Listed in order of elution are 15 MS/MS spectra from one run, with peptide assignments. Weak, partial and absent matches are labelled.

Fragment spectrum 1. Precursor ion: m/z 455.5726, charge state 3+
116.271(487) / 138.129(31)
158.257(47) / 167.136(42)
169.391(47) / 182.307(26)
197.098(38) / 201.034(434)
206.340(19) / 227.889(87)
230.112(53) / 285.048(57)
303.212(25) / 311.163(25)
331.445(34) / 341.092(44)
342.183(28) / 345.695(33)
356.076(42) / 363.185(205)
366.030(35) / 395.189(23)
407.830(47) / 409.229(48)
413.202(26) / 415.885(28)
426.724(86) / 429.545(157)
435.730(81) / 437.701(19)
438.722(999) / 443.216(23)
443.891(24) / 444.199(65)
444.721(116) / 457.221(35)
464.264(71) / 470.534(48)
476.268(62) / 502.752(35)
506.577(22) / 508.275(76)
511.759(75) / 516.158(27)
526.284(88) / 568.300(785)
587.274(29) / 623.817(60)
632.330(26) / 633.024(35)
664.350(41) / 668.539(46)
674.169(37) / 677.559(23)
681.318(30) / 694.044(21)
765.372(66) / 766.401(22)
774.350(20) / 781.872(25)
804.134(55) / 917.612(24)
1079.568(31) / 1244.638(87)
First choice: TQIEKPGDYSVK (likely)
Annotation:
230.11	b2
438.72	y8-NH3^2
502.75	y9-H2O^2
511.76	y9^2
568.30	y10^2
623.82	y11-NH3^2
632.33	y11^2
765.37	y7

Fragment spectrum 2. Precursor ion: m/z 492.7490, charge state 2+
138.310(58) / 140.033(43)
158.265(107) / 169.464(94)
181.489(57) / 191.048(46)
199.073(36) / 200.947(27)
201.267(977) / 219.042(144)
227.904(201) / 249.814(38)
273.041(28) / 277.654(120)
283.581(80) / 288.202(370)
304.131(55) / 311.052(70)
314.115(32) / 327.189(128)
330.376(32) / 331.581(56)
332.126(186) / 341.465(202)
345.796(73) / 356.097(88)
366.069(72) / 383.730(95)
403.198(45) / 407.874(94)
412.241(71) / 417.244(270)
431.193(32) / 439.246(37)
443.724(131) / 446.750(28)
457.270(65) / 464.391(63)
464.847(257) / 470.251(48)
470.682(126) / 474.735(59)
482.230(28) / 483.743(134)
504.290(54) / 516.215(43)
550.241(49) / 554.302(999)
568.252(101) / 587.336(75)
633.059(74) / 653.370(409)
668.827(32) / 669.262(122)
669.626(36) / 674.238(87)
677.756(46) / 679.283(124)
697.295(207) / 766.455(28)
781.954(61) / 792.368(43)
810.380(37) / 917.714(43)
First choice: C[+58.0055]GLVHELR (very likely)
Annotation:
191.05	a2
219.04	b2
277.65	y4^2
288.20	y2
304.13	a3
314.12	b3-H2O
327.19	y5^2
332.13	b3
383.73	y6^2
403.20	a4
412.24	y7^2
417.24	y3
431.19	b4
483.74	precursor-H2O^2
550.24	b5-H2O
554.30	y4
568.25	b5
653.37	y5
679.28	b6-H2O
697.30	b6
766.46	y6
792.37	b7-H2O
810.38	b7

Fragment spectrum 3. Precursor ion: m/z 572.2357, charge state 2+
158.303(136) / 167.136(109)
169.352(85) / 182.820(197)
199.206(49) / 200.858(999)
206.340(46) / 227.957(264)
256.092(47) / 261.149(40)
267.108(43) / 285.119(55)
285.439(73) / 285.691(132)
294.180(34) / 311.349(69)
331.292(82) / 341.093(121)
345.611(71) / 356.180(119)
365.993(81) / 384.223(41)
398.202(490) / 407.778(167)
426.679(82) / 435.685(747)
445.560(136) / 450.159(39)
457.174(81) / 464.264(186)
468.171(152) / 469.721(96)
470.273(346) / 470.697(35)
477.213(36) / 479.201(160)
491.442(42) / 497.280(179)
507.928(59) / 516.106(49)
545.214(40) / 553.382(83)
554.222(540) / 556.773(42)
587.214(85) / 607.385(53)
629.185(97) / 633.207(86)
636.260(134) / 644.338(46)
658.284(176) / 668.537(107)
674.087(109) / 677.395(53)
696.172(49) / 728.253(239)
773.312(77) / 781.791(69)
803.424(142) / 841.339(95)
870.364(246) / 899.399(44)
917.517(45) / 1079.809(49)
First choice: EGSPDC[+58.0055]VLEH (very likely)
Annotation:
256.09	b3-H2O
267.11	y2-H2O
285.12	y2
398.20	y3
426.68	y7-H2O^2
435.69	y7^2
468.17	b5-H2O
479.20	y8^2
629.19	b6-H2O
658.28	y5
728.25	b7-H2O
773.31	y6
841.34	b8-H2O
870.36	y7

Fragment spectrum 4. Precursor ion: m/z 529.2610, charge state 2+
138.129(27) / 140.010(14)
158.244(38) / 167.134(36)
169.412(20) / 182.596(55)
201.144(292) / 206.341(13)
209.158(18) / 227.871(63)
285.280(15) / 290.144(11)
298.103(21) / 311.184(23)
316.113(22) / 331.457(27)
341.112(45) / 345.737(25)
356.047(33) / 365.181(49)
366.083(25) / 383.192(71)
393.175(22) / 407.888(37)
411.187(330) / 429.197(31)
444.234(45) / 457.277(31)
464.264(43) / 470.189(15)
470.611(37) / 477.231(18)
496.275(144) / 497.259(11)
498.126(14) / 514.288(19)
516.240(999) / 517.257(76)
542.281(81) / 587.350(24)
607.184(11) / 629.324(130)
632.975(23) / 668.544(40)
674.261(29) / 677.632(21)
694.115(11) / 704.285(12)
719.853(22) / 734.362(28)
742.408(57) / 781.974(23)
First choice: EGELLPEDR (very likely)
Annotation:
290.14	y2
298.10	b3-H2O
316.11	b3
411.19	b4-H2O
429.20	b4
514.29	a5
516.24	y4
542.28	b5
629.32	y5
742.41	y6

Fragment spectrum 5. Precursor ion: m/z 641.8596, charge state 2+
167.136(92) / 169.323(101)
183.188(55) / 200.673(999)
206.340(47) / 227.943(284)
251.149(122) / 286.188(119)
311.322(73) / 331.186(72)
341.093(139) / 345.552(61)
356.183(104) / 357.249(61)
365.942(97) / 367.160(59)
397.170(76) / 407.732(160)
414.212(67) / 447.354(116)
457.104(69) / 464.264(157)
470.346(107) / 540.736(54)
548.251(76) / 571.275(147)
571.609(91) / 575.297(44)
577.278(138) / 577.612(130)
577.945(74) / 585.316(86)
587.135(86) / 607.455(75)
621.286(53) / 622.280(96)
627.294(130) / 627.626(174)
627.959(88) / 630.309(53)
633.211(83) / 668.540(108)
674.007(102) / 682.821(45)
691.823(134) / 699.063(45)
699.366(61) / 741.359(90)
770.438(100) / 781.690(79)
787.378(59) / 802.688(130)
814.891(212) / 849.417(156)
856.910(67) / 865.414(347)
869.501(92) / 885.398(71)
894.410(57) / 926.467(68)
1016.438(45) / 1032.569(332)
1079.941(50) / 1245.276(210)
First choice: IHYVADNIPIK (very likely)
Annotation:
251.15	b2
357.25	y3
414.21	b3
585.32	y10^2
770.44	y7
869.50	y8
926.47	b8
1032.57	y9

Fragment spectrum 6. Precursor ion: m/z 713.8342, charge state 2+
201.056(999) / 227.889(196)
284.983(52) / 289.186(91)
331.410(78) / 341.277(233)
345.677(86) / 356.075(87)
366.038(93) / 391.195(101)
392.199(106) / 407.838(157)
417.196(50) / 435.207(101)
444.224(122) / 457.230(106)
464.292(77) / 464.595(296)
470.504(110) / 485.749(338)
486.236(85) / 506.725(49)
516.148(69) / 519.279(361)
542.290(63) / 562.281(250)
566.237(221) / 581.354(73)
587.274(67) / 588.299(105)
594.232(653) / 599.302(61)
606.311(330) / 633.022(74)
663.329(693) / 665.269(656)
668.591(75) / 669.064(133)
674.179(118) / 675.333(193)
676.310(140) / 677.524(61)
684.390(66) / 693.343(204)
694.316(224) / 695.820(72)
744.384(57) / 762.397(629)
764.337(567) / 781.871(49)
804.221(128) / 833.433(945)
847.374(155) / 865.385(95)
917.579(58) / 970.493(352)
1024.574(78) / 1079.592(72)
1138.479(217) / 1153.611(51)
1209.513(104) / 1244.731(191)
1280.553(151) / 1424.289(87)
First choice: [-17.0265]-QAC[+58.0055]IHAVTGTDAAK (very likely)
Annotation:
289.19	y3
485.75	y10^2
542.29	y11^2
562.28	y6
566.24	a5
594.23	b5
663.33	y7
665.27	b6
744.38	y8-H2O
762.40	y8
764.34	b7
833.43	y9
847.37	b8-H2O
865.39	b8
970.49	y10
1138.48	b11
1209.51	b12
1280.55	b13

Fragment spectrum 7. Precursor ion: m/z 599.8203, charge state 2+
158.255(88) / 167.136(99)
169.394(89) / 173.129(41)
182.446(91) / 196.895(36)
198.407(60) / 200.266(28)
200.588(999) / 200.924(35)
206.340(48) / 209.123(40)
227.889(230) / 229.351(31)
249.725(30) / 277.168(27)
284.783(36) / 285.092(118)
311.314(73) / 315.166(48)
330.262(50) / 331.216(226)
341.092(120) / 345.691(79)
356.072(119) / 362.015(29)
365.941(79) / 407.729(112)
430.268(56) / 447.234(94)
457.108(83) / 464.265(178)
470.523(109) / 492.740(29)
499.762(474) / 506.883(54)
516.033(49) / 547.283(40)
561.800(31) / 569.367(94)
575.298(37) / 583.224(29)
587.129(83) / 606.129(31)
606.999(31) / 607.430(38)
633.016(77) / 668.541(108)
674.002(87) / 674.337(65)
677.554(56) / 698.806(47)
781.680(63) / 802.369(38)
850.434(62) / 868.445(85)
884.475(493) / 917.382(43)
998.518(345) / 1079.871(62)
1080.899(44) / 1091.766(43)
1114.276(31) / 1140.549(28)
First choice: SINPLDEVPSK (near certain)
Annotation:
173.13	a2
315.17	b3
430.27	y4
499.76	y9^2
674.34	y6
850.43	b8-H2O
868.45	b8
884.48	y8
998.52	y9

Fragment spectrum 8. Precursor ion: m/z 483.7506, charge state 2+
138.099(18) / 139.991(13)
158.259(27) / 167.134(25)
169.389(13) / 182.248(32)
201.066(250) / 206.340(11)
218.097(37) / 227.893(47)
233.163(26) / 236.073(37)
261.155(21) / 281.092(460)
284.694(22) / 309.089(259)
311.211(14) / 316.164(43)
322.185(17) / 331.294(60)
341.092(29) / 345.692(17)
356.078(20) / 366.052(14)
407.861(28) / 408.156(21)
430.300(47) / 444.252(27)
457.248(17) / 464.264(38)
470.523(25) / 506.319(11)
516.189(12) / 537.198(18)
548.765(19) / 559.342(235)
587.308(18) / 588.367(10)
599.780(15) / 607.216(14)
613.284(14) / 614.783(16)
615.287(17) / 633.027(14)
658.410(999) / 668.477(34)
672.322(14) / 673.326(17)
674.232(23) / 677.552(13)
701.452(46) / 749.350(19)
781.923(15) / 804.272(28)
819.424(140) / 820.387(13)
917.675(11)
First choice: FC[+58.0055]VEVLAK (very likely)
Annotation:
281.09	a2
309.09	b2
408.16	b3
430.30	y4
537.20	b4
559.34	y5
658.41	y6
749.35	b6
819.42	y7
820.39	b7

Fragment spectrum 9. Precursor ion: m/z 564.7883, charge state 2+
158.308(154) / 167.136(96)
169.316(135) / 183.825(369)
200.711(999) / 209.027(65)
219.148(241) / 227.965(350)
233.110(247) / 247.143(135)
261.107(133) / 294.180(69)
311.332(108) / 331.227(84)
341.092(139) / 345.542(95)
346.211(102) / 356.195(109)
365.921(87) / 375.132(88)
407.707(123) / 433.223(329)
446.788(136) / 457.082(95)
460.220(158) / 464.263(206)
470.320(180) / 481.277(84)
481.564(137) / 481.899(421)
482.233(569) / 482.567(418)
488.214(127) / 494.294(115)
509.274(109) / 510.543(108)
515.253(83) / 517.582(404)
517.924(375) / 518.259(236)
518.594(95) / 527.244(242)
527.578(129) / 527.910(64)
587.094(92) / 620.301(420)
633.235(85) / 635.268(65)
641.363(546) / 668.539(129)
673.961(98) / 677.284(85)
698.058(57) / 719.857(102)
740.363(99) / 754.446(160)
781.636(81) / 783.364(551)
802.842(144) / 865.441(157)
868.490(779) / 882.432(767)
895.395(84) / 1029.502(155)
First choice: VC[+58.0055]NIFTVFK (very likely)
Annotation:
294.18	y2
375.13	b3
460.22	a4
488.21	b4
494.29	y4
515.25	y8^2
641.36	y5
754.45	y6
868.49	y7
1029.50	y8

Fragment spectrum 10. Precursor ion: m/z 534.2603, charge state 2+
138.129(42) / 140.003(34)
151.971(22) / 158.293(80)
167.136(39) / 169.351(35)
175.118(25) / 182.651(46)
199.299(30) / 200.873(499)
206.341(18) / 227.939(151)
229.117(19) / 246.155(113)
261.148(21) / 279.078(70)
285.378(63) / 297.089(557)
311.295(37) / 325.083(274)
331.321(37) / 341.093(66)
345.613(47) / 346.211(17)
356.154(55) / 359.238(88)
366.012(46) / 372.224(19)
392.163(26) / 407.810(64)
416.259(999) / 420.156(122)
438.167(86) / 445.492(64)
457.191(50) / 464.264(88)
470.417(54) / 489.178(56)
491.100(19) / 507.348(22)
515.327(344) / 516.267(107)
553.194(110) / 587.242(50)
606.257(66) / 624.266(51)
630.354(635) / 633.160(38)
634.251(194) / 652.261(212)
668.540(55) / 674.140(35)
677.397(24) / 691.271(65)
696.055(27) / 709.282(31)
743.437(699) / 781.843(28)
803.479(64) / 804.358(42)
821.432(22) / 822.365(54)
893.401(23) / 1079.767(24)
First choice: C[+58.0055]YLDVGLAR (very likely)
Annotation:
175.12	y1
229.12	LD internal
246.16	y2
297.09	a2
325.08	b2
359.24	y3
372.22	y7^2
416.26	y4
420.16	b3-H2O
438.17	b3
515.33	y5
553.19	b4
624.27	a5
630.35	y6
634.25	b5-H2O
652.26	b5
691.27	b6-H2O
709.28	b6
743.44	y7
804.36	b7-H2O
822.37	b7
893.40	b8

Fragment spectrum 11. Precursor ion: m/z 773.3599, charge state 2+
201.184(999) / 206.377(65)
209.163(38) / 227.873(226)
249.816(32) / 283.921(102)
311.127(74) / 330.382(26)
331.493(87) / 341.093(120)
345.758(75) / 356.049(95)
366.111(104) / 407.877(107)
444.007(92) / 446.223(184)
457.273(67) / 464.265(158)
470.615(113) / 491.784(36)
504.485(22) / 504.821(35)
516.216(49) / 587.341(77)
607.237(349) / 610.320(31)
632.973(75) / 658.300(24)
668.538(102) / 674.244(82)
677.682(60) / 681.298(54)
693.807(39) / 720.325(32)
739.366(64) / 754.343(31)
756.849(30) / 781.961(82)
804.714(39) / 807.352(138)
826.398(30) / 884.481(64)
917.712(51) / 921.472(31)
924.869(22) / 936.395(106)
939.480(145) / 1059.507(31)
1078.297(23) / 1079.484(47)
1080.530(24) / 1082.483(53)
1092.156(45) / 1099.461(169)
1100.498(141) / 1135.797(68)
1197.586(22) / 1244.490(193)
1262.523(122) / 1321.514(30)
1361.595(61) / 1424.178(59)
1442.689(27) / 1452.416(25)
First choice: IAVYYESLC[+58.0055]PDSK (very likely)
Annotation:
446.22	y4
607.24	y5
610.32	b5
681.30	y11^2
720.33	y6
739.37	b6
807.35	y7
826.40	b7
921.47	b8-H2O
936.40	y8
939.48	b8
1082.48	b9-H2O
1099.46	y9
1100.50	b9
1262.52	y10
1361.60	y11

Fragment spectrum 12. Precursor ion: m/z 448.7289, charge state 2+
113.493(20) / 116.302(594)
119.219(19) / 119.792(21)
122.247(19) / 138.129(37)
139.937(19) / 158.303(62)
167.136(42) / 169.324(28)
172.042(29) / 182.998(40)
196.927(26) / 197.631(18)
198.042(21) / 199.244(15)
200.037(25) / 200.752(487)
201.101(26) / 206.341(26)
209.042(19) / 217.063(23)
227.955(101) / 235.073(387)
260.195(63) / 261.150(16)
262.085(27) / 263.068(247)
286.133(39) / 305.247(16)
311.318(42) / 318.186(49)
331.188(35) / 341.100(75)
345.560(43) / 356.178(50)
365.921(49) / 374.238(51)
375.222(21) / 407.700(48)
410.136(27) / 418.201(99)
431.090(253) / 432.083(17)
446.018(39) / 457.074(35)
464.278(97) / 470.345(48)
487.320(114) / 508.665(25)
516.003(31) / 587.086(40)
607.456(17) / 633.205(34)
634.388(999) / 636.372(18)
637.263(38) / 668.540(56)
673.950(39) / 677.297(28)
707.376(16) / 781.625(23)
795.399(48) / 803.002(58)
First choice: TC[+58.0055]FLNLK (very likely)
Annotation:
235.07	a2
260.20	y2
263.07	b2
374.24	y3
410.14	b3
487.32	y4
634.39	y5
637.26	b5
795.40	y6

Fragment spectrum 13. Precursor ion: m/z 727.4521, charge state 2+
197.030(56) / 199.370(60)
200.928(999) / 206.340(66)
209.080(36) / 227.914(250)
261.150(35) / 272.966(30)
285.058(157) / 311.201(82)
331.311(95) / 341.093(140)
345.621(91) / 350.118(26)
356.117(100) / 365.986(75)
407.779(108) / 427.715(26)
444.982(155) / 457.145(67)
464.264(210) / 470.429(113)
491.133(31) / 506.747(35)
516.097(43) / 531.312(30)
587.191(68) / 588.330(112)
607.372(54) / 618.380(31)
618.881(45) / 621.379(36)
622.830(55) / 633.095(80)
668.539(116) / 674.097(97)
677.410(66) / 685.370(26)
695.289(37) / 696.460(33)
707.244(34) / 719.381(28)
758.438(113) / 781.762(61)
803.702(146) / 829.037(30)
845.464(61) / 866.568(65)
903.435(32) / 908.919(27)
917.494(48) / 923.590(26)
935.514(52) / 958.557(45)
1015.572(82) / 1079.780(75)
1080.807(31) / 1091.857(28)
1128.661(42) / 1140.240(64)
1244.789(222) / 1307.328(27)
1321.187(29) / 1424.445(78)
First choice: VLIIGLSGLGAEIAK (very likely)
Annotation:
531.31	y5
588.33	y6
621.38	y13^2
696.46	b7
758.44	y8
845.46	y9
866.57	b9
923.59	b10
958.56	y10
1015.57	y11
1128.66	y12

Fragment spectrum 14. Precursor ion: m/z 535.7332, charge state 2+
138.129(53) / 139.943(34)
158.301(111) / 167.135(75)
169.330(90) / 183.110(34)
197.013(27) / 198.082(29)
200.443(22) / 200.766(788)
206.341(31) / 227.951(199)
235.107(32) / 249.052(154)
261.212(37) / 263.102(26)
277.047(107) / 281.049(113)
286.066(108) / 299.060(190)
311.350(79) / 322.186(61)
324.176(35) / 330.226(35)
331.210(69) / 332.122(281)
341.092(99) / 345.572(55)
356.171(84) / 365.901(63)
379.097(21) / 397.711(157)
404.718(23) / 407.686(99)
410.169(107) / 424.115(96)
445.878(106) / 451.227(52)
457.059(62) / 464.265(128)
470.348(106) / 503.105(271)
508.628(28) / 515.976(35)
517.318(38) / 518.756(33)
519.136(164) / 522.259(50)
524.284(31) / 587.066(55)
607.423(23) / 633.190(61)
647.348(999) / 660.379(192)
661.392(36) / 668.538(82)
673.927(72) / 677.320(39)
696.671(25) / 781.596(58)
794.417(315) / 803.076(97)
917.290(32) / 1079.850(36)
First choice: DC[+58.0055]FPVEFR (very likely)
Annotation:
249.05	a2
277.05	b2
322.19	y2
324.18	y5^2
397.71	y6^2
424.12	b3
451.23	y3
647.35	y5
794.42	y6

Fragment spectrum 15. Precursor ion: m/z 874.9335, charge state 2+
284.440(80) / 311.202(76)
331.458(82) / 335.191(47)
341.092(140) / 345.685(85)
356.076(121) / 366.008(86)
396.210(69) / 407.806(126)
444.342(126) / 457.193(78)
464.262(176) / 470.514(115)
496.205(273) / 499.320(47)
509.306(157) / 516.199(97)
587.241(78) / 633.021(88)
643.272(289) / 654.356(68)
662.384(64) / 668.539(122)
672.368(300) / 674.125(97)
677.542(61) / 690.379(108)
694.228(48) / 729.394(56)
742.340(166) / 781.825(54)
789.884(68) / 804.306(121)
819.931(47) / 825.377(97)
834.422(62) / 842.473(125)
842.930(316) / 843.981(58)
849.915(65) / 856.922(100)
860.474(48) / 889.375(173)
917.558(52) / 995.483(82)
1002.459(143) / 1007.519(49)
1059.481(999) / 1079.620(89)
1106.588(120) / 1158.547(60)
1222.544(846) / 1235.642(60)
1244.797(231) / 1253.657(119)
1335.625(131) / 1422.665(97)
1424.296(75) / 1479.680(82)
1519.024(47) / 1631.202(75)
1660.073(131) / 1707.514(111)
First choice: IGVGSLYGLM[+15.9949]VFC[+58.0055]TSK (very likely)
Annotation:
335.19	y3
496.21	y4
509.31	b6-H2O
643.27	y5
662.38	a7
672.37	b7-H2O
690.38	b7
729.39	b8-H2O
742.34	y6
789.88	y14^2
825.38	y7-CH4SO
842.47	b9-H2O
842.93	precursor-CH4SO^2
889.38	y7
995.48	y9-CH4SO
1002.46	y8
1007.52	b10
1059.48	y9
1106.59	b11
1158.55	y10-CH4SO
1222.54	y10
1235.64	b12-H2O
1253.66	b12
1335.63	y11
1422.67	y12
1479.68	y13

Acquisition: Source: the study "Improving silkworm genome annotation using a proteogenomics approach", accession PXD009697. Sample species: Bombyx mori. Proteins extracted, separated by SDS-PAGE, in-gel digested; peptides analysed by shotgun nanoflow LC-MS/MS on an Ettan MDLC system coupled to an LTQ-Orbitrap. The proteins were cleaved with trypsin. The mass spectrometer used for acquisition was LTQ Orbitrap.